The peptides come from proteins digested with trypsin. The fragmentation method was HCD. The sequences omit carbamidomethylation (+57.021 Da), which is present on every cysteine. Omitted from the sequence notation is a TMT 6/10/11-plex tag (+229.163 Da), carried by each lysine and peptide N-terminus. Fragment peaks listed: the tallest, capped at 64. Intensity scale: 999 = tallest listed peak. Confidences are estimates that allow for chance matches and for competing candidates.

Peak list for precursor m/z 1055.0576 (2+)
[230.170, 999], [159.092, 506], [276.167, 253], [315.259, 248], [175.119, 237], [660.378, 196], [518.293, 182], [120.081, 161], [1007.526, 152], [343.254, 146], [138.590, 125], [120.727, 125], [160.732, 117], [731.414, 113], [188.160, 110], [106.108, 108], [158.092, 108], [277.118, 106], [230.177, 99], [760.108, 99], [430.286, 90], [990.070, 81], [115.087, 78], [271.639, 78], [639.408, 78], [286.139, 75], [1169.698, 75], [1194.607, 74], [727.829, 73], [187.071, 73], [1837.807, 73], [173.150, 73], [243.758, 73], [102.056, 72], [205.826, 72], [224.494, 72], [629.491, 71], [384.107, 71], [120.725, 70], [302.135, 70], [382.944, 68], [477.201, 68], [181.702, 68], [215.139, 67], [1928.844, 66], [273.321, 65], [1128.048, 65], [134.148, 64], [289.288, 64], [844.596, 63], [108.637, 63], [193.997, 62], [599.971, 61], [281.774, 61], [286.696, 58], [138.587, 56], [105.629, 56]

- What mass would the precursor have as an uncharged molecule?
  First m/z − 1.00728, then × 2: 2108.101 Da.

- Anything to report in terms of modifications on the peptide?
  Modifications to report: none.

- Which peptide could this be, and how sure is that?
  LSTEAFEWLVGEIETR
Reliability: 99%
Lower-ranked matches: -

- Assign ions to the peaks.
  E immonium at 102.056, F immonium at 120.081, y1-NH3 at 158.092, W immonium at 159.092, y1 at 175.119, cleaved tag at 230.170, y2 at 276.167, internal-VGE at 286.139, internal-TEA at 302.135, a1 at 315.259, b1 at 343.254, b2 at 430.286, internal-EAFE at 477.201, y4 at 518.293, b4 at 660.378, b5 at 731.414, b7 at 1007.526

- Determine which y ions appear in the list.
  y1, y2 and y4.

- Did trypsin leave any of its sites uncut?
  No missed cleavages.